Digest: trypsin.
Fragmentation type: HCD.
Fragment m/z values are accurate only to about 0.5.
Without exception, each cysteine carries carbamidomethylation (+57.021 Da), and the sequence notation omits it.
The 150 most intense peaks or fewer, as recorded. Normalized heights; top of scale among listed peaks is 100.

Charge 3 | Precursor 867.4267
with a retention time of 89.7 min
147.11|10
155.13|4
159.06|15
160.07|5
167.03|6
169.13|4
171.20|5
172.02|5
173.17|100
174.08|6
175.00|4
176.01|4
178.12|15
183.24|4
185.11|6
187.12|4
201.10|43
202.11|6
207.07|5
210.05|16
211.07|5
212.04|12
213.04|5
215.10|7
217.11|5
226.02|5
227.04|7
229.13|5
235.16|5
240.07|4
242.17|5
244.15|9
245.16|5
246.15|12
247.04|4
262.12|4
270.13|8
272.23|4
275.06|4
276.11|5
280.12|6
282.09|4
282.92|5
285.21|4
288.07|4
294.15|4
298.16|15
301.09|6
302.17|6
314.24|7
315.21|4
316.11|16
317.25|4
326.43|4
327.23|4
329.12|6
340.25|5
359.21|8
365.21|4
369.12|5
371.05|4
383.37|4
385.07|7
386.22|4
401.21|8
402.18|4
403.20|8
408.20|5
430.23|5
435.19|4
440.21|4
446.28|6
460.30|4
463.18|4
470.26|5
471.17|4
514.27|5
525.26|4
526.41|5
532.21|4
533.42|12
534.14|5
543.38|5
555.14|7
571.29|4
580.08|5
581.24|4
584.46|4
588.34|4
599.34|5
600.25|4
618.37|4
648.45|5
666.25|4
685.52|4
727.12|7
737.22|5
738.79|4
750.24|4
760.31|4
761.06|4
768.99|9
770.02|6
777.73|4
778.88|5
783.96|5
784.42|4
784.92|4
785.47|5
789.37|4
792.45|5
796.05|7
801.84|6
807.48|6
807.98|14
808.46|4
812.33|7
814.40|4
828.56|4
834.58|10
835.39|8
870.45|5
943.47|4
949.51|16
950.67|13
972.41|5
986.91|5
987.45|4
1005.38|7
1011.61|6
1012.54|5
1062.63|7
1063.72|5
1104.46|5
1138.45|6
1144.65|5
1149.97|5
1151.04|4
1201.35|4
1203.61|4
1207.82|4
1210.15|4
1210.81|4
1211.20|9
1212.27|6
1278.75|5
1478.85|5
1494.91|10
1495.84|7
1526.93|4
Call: SILSDISFDKTDESLDWDSSLVK (99%)
Mods: none | Theoretical neutral mass: 2599.2541 Da | Intensity explained: 26% | Cleavages seen: 12 of 22 | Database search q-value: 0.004 | Peptide ends: one end was not made by the enzyme
Marked peaks: 147.11 (y1+), 159.06 (imm(W)), 173.17 (a2+), 201.10 (b2+), 246.15 (y2+), 314.24 (b3+), 359.21 (y3+), 401.21 (b4+), 446.28 (y4+), 533.42 (y5+), 648.45 (y6+), 834.58 (y7+), 949.51 (y8+), 1062.63 (y9+), 1063.72 (y9+ iso1)